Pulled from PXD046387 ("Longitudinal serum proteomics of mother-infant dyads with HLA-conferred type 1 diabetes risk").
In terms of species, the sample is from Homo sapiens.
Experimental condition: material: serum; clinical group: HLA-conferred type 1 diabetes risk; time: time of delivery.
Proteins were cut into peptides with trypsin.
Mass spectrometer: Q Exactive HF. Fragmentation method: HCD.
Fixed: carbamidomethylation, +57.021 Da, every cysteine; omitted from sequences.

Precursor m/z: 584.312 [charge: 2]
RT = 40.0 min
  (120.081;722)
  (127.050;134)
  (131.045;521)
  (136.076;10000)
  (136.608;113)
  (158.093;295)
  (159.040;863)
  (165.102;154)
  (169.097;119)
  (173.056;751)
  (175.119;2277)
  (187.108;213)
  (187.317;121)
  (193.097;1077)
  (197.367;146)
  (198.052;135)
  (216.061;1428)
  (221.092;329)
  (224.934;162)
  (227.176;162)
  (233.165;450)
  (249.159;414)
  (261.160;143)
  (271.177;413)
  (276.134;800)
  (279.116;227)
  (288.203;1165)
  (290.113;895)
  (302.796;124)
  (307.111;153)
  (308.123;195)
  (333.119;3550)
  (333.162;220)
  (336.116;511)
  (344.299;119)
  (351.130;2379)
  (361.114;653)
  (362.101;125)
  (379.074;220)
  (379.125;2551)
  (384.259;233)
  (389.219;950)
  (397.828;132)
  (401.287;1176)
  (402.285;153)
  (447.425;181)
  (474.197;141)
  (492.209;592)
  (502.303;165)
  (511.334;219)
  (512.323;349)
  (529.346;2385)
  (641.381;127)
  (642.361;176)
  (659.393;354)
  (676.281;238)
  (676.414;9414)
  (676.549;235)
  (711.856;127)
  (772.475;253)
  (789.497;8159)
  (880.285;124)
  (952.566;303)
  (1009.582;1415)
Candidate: [Carbamyl]-DGYLFQLLR (0.85)
Modified residues: carbamylation on the N-terminus
Monoisotopic mass: 1166.6084 Da
Explained intensity: 84%
Cleavages seen: 8 of 8
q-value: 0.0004
Species: Homo sapiens
Order not shown by the fragments: none
Ions assigned:
  (120.081;722) (imm(F))
  (127.050;134) (n/a)
  (131.045;521) (a1)
  (136.076;10000) (imm(Y))
  (136.608;113) (n/a)
  (158.093;295) (y1-NH3)
  (159.040;863) (b1)
  (165.102;154) (n/a)
  (169.097;119) (n/a)
  (173.056;751) (n/a)
  (175.119;2277) (y1)
  (187.108;213) (n/a)
  (187.317;121) (n/a)
  (193.097;1077) (GY-CO internal)
  (197.367;146) (n/a)
  (198.052;135) (b2-H2O)
  (216.061;1428) (b2)
  (221.092;329) (GY internal)
  (224.934;162) (n/a)
  (227.176;162) (LL internal)
  (233.165;450) (LF-CO internal)
  (249.159;414) (n/a)
  (261.160;143) (LF internal)
  (271.177;413) (y2-NH3)
  (276.134;800) (FQ internal)
  (279.116;227) (n/a)
  (288.203;1165) (y2)
  (290.113;895) (n/a)
  (302.796;124) (n/a)
  (307.111;153) (n/a)
  (308.123;195) (n/a)
  (333.119;3550) (n/a)
  (333.162;220) (n/a)
  (336.116;511) (n/a)
  (344.299;119) (n/a)
  (351.130;2379) (a3)
  (361.114;653) (b3-H2O)
  (362.101;125) (n/a)
  (379.074;220) (n/a)
  (379.125;2551) (b3)
  (384.259;233) (y3-NH3)
  (389.219;950) (LFQ internal)
  (397.828;132) (n/a)
  (401.287;1176) (y3)
  (402.285;153) (n/a)
  (447.425;181) (n/a)
  (474.197;141) (b4-H2O)
  (492.209;592) (b4)
  (502.303;165) (LFQL internal)
  (511.334;219) (y4-H2O)
  (512.323;349) (y4-NH3)
  (529.346;2385) (y4)
  (641.381;127) (n/a)
  (642.361;176) (n/a)
  (659.393;354) (y5-NH3)
  (676.281;238) (n/a)
  (676.414;9414) (y5)
  (676.549;235) (n/a)
  (711.856;127) (n/a)
  (772.475;253) (y6-NH3)
  (789.497;8159) (y6)
  (880.285;124) (n/a)
  (952.566;303) (y7)
  (1009.582;1415) (y8)